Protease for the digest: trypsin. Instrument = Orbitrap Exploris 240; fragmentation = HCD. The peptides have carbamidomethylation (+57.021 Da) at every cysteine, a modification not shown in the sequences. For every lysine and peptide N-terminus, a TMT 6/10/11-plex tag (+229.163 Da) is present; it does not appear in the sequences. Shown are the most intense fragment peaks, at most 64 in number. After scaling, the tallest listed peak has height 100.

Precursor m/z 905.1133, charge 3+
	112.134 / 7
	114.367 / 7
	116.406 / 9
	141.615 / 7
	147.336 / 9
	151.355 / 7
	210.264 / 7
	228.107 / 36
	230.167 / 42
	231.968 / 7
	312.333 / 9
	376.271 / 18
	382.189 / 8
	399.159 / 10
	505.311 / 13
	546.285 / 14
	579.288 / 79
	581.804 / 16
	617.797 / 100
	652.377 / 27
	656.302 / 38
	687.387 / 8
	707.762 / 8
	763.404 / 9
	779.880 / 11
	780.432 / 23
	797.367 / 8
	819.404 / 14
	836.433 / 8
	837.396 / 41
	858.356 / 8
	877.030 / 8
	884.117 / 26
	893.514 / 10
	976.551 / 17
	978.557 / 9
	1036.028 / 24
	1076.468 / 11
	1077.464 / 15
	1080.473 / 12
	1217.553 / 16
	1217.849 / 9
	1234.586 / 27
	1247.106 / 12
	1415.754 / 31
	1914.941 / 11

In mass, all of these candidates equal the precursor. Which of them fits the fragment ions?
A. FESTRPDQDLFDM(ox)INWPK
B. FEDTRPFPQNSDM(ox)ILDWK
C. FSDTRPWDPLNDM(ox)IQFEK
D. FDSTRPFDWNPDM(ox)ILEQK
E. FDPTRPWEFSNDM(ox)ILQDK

C. The number of matched b and y ions is 1 for A, 1 for B, 10 for C, 3 for D and 1 for E.

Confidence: confident
Matched peaks: 230.17: whole tag; 376.27: y1; 399.16: internal PWD; 505.31: y2; 579.29: b3; 617.80: b8^2; 652.38: y3; 763.40: y4-NH3; 779.88: b11^2; 780.43: y4; 819.40: b5-NH3; 836.43: b5; 837.40: b12^2; 893.51: y5; 976.55: y6-CH4SO; 1217.55: b8-NH3; 1234.59: b8; 1415.75: y10-CH4SO